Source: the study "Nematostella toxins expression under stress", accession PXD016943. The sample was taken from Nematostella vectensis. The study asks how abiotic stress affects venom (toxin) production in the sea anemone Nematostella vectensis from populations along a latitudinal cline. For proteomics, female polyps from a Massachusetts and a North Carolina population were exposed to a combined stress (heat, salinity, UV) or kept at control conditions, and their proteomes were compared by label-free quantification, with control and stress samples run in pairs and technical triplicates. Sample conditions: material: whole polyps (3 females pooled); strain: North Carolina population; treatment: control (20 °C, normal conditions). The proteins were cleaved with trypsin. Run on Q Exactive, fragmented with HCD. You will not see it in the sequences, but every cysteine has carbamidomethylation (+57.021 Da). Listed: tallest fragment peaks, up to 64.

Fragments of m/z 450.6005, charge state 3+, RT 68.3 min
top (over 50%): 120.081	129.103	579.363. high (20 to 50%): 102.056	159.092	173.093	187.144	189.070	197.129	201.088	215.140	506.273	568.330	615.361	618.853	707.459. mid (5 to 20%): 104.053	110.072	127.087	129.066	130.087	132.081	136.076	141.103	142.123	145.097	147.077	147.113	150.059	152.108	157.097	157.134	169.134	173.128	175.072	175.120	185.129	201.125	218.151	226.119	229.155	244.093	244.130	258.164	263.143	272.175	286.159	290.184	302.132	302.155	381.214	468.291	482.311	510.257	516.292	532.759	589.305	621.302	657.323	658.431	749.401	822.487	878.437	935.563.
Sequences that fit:
- LTAELDKPPRPL [99%]
Mods: none; Formula: C61H104N16O18; Monoisotopic mass: 1348.7715 Da; Precursor mass error: +6.1 ppm; Intensity explained: 32%; Backbone bonds with an ion: 8 of 11; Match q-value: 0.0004; Taxon: Nematostella vectensis
What each peak is: [(579.363, "y5"), (187.144, "a2"), (215.140, "b2"), (618.853, "y11²⁺"), (197.129, "b2-H2O"), (102.056, "imm E"), (707.459, "y6"), (568.330, "y10²⁺"), (482.311, "y4"), (822.487, "y7"), (229.155, "y2"), (290.184, "y5²⁺"), (468.291, "y8²⁺"), (935.563, "y8")]